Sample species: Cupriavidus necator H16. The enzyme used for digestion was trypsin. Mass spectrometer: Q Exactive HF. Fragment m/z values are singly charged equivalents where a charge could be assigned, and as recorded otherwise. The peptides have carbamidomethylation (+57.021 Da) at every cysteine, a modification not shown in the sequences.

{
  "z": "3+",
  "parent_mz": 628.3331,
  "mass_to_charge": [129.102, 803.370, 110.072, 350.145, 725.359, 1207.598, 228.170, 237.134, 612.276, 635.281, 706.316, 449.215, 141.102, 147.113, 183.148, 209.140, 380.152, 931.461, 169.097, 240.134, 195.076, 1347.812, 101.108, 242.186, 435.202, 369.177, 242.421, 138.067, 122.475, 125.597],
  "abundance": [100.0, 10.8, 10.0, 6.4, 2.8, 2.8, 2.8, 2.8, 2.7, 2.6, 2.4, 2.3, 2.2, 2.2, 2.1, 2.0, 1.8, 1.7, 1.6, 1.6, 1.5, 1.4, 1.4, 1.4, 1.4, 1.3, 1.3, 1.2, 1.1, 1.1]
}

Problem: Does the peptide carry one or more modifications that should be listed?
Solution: No, none.

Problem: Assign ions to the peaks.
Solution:
- y1, 147.113
- y3, 435.202
- y5, 635.281
- y6, 706.316
- y7, 803.370
- y8, 931.461
- y10, 1207.598
- b2, 228.170
- y1-H2O, 129.102
- internal PAA, 240.134
- internal PDH, 350.145
- internal PAAE, 369.177
- internal PDHV, 449.215
- internal PDHVY, 612.276
- internal PDHVYL, 725.359
- imm(K), 101.108
- imm(H), 110.072

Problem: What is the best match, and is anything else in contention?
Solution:
- VKPDHVYLKPAAECQK (high, 99%)

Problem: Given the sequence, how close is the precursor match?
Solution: Calculated m/z 628.3330 implies an error of +0.2 ppm.

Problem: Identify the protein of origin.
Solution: Electron transfer flavoprotein-ubiquinone oxidoreductase (fixC, Q0KC07), residues 434 to 449.

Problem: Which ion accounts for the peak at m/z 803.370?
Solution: m/z 803.370 is assigned as y7, that is, the last 7 residues (PAAECQK), charge 1+.